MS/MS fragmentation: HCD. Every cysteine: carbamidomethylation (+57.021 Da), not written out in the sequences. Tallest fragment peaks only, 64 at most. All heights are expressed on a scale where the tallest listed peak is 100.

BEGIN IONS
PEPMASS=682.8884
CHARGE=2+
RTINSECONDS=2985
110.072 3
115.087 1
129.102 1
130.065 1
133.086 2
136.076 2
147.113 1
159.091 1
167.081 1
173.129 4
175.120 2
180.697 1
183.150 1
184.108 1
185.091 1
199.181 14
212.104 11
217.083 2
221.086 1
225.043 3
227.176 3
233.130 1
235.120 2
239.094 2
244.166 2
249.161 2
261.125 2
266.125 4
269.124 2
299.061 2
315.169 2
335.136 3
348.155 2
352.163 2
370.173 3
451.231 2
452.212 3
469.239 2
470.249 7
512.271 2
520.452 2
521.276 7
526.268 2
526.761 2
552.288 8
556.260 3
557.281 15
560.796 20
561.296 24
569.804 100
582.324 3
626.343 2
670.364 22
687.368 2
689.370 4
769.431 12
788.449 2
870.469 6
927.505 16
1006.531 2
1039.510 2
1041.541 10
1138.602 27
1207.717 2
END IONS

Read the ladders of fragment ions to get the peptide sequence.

The precursor at m/z 682.8884 with charge 2+ has a neutral mass of 1363.762 Da.

Stepping through the y ions from the C-terminus, beginning from water plus a proton (19.018):
y1 175.120: +156.102 = R
y(n) 470.249: +295.129 = a gap, not read here
y(n) 557.281: +87.032 = S
y(n) 670.364: +113.083 = L/I
y(n) 769.431: +99.067 = V
y(n) 927.505: +158.074 = possibly A + S, or G + T
y(n) 1041.541: +114.036 = N
y(n) 1138.602: +97.061 = P
Remainder from the last y ion to MH+: 226.17 = perhaps L/I + L/I

What the steps support is (226.17 Da)PN(158.074 Da)VLS(295.129 Da)R; they leave the rest open. Mass does not tell L from I, so L stands for either.

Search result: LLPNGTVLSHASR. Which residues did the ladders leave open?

- LL: calculated 226.168, observed 226.17
- GT: calculated 158.069, observed 158.074
- HAS: calculated 295.128, observed 295.129
The peptide's calculated mass is 1363.757 Da.

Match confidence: high
Fragment assignments:
175.120	y1 +R
470.249	y4 +HAS
557.281	y5 +S
670.364	y6 +L
769.431	y7 +V
927.505	y9 +GT
1041.541	y10 +N
521.276	y10²⁺
1138.602	y11 +P
569.804	y11²⁺
626.343	y12²⁺ +L
227.176	b2 +LL
512.271	y10-H2O²⁺
560.796	y11-H2O²⁺
561.296	y11-NH3²⁺
199.181	a2
184.108	internal PN-CO
212.104	internal PN
269.124	internal PNG
370.173	internal PNGT
469.239	internal PNGTV
582.324	internal PNGTVL
110.072	immonium H